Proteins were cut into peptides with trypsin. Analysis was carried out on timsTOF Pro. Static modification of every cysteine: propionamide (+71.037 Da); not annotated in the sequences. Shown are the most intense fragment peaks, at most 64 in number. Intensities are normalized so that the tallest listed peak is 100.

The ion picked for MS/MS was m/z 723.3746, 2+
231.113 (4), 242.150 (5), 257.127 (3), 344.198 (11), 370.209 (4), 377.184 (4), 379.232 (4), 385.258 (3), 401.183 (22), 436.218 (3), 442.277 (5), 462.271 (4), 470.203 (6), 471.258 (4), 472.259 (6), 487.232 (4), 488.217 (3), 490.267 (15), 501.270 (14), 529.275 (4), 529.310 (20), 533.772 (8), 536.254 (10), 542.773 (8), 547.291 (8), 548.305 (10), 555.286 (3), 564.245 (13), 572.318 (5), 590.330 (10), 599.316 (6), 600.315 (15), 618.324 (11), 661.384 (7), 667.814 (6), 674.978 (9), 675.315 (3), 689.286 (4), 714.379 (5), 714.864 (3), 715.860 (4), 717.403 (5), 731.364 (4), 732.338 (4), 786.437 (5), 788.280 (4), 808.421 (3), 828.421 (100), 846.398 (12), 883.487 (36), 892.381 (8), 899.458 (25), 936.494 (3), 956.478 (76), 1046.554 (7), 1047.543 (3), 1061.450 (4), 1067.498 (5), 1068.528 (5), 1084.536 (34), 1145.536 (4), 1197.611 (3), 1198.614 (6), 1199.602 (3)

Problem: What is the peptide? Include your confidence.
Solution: FTIQGAPSDSGPLR (0.99)

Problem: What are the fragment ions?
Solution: y3 = 385.26 | y4 = 442.28 | y5 = 529.31 | y7 = 731.36 | y8 = 828.42 | y9 = 899.46 | y10 = 956.48 | y11 = 1084.54 | y11²⁺ = 542.77 | y12 = 1197.61 | y12²⁺ = 599.32 | b4 = 490.27 | b5 = 547.29 | b6 = 618.32 | y11-H2O²⁺ = 533.77 | b2-H2O = 231.11 | b3-H2O = 344.20 | b4-H2O = 472.26 | b5-H2O = 529.28 | b6-H2O = 600.32 | a4 = 462.27 | a6 = 590.33 | precursor-NH3²⁺ = 714.86 | internal IQ = 242.15 | internal QGA = 257.13 | internal IQGA = 370.21

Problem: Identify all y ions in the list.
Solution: y3, y4, y5, y7, y8, y9, y10, y11 and y12.

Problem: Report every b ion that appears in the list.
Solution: b4, b5 and b6.

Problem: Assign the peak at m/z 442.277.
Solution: The identity of the m/z 442.277 peak is y4: the last 4 residues (GPLR), charge 1+.

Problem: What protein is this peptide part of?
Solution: Amphiphysin (AMPH, P49418), residues 243 to 256.